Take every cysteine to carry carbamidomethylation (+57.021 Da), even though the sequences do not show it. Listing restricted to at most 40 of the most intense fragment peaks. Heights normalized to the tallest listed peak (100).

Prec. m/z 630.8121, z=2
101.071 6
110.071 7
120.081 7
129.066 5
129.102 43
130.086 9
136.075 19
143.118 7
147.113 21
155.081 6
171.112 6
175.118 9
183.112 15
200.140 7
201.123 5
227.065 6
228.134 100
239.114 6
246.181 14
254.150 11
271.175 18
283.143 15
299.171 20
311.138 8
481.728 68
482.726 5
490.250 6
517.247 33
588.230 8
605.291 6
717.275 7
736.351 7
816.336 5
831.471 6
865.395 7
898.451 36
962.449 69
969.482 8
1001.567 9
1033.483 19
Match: AGVAPEM(ox)VDEVK
Est. probability: 0.99
Other contenders: nothing close
Elemental formula: C53H89N13O20S | Precursor error: +2.3 ppm | Intensity explained: 79% | Stretches of unproven order: A1-G2, M7-V8, D9-E10
Fragment assignments:
147.113,y1
246.181,y2
490.250,y4
736.351,y6
865.395,y7
962.449,y8
481.728,y8(2+)
1033.483,y9
517.247,y9(2+)
129.066,b2
228.134,b3
299.171,b4
129.102,y1-18
130.086,y1-17
898.451,y8-64
969.482,y9-64
101.071,a2
200.140,a3
271.175,a4
143.118,internal VA-28
171.112,internal VA
588.230,internal PEM(ox)VD
717.275,internal PEM(ox)VDE

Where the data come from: Peptides were generated by digestion with trypsin.